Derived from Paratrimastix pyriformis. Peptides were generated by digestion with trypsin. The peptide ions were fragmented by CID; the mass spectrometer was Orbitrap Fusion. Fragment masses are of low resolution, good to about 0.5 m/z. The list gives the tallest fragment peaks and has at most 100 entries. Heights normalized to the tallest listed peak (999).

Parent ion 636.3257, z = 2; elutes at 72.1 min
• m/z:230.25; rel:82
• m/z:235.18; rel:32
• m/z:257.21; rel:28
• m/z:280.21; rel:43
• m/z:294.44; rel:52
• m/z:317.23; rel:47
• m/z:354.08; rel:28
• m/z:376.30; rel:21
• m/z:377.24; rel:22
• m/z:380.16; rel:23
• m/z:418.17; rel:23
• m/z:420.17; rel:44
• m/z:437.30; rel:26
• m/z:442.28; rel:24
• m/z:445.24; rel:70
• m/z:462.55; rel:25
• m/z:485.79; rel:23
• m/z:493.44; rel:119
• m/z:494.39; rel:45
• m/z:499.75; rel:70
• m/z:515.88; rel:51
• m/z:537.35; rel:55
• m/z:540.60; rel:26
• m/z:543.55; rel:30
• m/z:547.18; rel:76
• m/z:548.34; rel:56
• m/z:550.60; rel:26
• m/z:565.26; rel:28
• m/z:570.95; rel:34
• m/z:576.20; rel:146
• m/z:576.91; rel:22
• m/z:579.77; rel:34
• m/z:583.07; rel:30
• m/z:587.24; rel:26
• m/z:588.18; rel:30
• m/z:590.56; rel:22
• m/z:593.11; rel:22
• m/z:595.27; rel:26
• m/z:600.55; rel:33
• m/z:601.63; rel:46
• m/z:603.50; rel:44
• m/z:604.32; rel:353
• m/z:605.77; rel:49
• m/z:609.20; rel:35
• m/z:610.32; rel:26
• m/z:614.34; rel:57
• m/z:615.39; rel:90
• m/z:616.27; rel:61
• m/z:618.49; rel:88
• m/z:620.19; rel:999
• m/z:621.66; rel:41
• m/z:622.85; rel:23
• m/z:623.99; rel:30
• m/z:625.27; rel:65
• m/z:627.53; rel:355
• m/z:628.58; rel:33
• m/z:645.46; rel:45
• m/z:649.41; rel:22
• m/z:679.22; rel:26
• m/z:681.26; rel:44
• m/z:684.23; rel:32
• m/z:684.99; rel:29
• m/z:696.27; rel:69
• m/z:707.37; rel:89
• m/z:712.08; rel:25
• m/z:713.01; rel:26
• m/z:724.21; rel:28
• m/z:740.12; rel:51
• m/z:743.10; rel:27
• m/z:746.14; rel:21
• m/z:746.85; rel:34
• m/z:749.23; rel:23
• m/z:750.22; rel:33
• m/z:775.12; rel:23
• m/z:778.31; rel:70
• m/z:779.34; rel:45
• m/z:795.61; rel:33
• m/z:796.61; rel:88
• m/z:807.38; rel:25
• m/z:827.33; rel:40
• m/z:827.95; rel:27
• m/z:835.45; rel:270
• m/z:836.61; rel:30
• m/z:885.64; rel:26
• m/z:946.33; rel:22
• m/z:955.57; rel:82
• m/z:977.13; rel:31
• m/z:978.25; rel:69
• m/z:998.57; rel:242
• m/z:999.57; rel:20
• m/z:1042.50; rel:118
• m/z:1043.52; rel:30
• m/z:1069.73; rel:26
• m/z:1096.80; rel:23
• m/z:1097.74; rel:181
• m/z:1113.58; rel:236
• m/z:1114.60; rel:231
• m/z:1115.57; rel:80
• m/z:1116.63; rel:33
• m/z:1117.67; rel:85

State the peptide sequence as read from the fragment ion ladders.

The 2+ precursor at m/z 636.3257 corresponds to a neutral mass of 1270.637 Da.

Reading from the C-terminal end, the y series starts at water plus a proton (19.018):
y 437.30: +418.28 = residues not identified by this step
y 565.26: +127.96 = Q
y 827.33: +262.07 = a mass that would fit D + F, or D + M(+15.99), or M + M, or V + Y
y 955.57: +128.24 = Q
Intact peptide (MH+) less the final y ion: 316.07 = S with the terminal +229.16

b series, read from the N-terminus, starting from a proton (1.007):
b1 317.23: +316.22 = S with the terminal +229.16
b2 445.24: +128.01 = Q
b3 576.20: +130.96 = M
b4 707.37: +131.17 = M
b5 835.45: +128.08 = Q
b6 998.57: +163.12 = Y
b7 1097.74: +99.17 = V
What remains between the final b ion and the whole peptide (MH+, less water)? 155.89 = R

Result: (tmt)-SQMMQYVR, 1270.637 Da (calculated).

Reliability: secure, 99%
Peak annotations: prec-H2O++ = 627.53, b5 = 835.45, b6 = 998.57, b7 = 1097.74, b3 = 576.20, b4 = 707.37, y7 = 955.57, b2 = 445.24, b1 = 317.23, y6 = 827.33, b5 isotope = 836.61, y4 = 565.26, y2-NH3 = 257.21, y3 = 437.30, b6 isotope = 999.57